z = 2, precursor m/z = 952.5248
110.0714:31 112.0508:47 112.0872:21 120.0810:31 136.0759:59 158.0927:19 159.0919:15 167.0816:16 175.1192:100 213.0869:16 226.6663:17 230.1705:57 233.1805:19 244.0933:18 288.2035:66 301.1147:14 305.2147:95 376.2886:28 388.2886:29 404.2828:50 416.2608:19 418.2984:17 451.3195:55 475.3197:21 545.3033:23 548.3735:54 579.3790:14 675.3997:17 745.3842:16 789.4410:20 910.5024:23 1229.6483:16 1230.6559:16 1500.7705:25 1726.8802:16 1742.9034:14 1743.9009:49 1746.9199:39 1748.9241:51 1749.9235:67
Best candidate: [+304.2071]-VAAENALSVAEEQIR
Probability: 99%
Modified residues: a TMTpro tag on the N-terminus
Formula: C75[13C]7H139N21[15N]2O28
Mass error: +0.8 ppm
Bonds covered: 9 of 14
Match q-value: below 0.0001
Source protein: Golgin subfamily B member 1 (GOLGB1, Q14789)
Location: 3165-3179
Organism: Homo sapiens
Annotation:
- 175.1192: y1
- 288.2035: y2
- 416.2608: y3
- 545.3033: y4
- 745.3842: y6
- 1229.6483: y11
- 1500.7705: y14
- 404.2828: b1
- 475.3197: b2
- 675.3997: b4
- 789.4410: b5
- 158.0927: y1-17
- 376.2886: a1
- 112.0872: immonium R-17
- 305.2147: tag ion
- 1230.6559: y11 M+1

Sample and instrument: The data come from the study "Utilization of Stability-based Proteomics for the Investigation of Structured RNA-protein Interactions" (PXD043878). The biological source of the sample is Homo sapiens. Sample conditions: strain: LNCaP; material: nuclear lysate. Cleavage enzyme: trypsin. Fragmentation was carried out by HCD, with Orbitrap Exploris 480 as the instrument.